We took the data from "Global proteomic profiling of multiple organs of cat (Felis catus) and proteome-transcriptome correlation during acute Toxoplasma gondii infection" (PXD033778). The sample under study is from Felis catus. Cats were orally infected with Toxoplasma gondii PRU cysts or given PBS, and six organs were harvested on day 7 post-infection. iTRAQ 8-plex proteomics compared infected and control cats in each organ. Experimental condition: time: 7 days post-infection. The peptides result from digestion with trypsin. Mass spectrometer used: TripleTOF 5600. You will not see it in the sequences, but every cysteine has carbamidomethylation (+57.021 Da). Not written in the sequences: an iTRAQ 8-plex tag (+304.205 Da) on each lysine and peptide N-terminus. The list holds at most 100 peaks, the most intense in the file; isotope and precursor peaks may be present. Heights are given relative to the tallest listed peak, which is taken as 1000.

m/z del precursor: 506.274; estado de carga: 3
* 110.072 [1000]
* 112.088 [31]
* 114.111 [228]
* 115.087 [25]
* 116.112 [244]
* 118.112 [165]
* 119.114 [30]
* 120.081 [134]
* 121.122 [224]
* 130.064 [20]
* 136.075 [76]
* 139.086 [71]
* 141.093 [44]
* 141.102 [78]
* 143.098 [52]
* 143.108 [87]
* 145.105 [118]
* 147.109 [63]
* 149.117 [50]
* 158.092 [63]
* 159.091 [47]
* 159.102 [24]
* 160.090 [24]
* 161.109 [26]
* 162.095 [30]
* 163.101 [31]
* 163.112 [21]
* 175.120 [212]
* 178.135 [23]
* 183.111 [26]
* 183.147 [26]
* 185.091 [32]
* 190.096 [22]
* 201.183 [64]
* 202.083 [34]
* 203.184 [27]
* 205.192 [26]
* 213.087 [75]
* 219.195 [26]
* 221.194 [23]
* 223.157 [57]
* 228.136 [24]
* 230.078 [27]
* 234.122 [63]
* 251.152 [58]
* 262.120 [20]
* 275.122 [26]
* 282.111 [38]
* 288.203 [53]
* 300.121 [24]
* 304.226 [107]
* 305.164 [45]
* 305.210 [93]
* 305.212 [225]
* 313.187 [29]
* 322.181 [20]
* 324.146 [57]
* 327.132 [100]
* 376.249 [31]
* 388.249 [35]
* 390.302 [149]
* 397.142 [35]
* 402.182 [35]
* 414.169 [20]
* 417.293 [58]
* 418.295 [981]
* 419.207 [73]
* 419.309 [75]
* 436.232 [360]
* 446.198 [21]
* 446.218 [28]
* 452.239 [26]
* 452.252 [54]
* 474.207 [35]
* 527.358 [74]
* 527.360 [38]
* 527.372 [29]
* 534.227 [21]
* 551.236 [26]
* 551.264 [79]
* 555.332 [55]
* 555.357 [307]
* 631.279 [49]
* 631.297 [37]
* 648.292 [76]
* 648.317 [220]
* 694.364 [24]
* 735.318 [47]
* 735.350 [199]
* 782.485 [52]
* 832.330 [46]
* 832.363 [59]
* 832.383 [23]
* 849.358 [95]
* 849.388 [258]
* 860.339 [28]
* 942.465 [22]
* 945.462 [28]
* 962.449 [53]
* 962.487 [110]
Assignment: LHLNSPDNFR
Confidence in the match: 99%
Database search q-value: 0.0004; Protein match: Unconventional myosin-VI (MYO6, A0ABI7XDY8); Residues: 263-272; Taxon: Felis catus; Neutral mass: 1515.800 Da; Stretches of unproven order: N8-F9
Assignments:
y1	175.120
y3	436.232
y4	551.264
y5	648.317
y6	735.350
y7	849.388
y8	962.487
b1	418.295
b2	555.357
b4	782.485
y1-NH3	158.092
y2-NH3	305.164
y3-NH3	419.207
y4-NH3	534.227
y5-NH3	631.279
y7-NH3	832.363
y8-NH3	945.462
a1	390.302
a2	527.360
internal SP	185.091
internal NS	202.083
internal PD	213.087
internal HL-CO	223.157
internal LN	228.136
internal DN	230.078
internal NF-CO	234.122
internal HL	251.152
internal NF	262.120
internal SPD-H2O	282.111
internal SPD	300.121
internal PDN	327.132
imm(H)	110.072
imm(R-NH3)	112.088
intact tag	305.212
reporter	114.111
reporter	116.112
reporter	118.112
reporter	119.114
reporter	121.122